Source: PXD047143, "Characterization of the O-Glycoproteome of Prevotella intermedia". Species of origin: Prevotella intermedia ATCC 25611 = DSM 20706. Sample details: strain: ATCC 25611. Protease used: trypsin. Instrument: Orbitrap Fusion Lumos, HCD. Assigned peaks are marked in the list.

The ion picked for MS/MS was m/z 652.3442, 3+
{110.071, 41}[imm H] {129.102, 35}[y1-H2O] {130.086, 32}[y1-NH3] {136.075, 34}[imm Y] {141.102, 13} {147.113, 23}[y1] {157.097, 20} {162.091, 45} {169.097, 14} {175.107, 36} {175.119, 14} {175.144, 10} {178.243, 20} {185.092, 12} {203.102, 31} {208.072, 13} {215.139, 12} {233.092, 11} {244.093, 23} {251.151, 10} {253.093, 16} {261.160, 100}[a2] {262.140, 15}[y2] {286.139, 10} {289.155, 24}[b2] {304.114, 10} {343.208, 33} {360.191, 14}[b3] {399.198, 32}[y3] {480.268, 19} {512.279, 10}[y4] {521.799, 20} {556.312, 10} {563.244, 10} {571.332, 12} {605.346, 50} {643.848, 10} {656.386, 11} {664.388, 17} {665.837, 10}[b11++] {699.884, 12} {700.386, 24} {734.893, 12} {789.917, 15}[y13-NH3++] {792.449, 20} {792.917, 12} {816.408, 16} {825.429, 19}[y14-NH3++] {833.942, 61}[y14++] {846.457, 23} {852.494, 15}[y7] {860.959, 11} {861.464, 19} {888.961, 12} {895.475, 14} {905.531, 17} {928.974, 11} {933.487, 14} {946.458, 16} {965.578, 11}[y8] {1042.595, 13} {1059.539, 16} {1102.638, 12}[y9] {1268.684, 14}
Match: [+26.0157]-VYAQNNHHLLNIIHDK (85%)
Modified residues: an acetaldehyde adduct on the N-terminus
Monoisotopic mass: 1954.0173 Da
Precursor error: -3.4 ppm
Backbone bonds with an ion: 10 of 15
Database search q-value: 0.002
Neutral mass: 1954.011 Da